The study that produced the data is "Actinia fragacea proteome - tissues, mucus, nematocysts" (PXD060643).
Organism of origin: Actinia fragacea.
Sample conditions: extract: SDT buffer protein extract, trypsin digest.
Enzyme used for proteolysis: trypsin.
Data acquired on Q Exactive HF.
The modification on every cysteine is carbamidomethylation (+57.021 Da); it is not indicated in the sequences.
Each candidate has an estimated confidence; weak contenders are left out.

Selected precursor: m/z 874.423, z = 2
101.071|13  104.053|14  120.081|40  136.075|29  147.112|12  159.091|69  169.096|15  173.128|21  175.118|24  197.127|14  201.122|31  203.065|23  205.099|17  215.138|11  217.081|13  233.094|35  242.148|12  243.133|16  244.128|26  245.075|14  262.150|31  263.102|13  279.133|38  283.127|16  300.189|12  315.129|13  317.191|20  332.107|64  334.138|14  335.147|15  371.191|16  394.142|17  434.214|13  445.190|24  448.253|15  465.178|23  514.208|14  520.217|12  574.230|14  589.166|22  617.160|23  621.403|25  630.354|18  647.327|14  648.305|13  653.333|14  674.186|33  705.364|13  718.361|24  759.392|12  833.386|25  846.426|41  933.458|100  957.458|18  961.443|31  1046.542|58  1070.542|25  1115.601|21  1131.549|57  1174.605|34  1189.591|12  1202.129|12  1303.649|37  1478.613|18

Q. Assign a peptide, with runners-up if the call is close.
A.
1. SDELEQLSSEALEAAR (confidence 99%)

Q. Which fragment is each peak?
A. 933.458 y9; 332.107 b3; 1046.542 y10; 846.426 y8; 1303.649 y12; 1174.605 y11; 175.118 y1; 445.190 b4; 203.065 b2; 317.191 y3; 630.354 y6; 371.191 internal-LEQ; 574.230 b5; 101.071 imm(Q); 759.392 y7